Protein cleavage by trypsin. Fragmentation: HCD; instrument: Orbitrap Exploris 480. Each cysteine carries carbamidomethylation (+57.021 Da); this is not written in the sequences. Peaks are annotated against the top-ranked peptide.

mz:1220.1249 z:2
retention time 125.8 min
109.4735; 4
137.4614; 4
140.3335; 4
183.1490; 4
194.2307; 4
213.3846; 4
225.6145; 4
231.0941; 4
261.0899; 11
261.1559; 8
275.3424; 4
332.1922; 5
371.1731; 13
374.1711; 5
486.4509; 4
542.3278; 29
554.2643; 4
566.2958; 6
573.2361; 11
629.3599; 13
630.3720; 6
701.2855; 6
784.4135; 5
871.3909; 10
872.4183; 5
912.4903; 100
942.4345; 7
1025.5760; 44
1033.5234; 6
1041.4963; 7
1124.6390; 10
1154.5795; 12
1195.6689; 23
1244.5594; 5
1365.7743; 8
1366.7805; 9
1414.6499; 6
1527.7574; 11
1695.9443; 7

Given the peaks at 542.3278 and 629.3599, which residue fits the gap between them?
The gap amounts to 87.0321; the matching residue is serine (S) at residue mass 87.0320.

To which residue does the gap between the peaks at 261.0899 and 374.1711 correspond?
Observed difference: 113.0812. Matching residue: leucine or isoleucine (L/I). Residue mass: 113.0841.

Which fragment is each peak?
b2 261.0899
y3 261.1559
y4 332.1922
PLC internal 371.1731
b3 374.1711
y6 542.3278
b5-H2O 566.2958
y7 629.3599
PLCSDQ internal 701.2855
y9 912.4903
y10 1025.5760
y20++ 1033.5234
y11 1124.6390
y12 1195.6689
b11 1244.5594
y14 1365.7743
y14 M+1 1366.7805
b13 1414.6499
b14 1527.7574

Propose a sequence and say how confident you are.
EMLPLCSDQGIAVLPWSPLAGGK [99%]

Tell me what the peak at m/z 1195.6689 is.
That peak, m/z 1195.6689, is y12: the last 12 residues (AVLPWSPLAGGK), charge 1+.

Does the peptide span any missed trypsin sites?
None present.

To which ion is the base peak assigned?
m/z 912.4903 represents y9, namely the last 9 residues (PWSPLAGGK), charge 1+.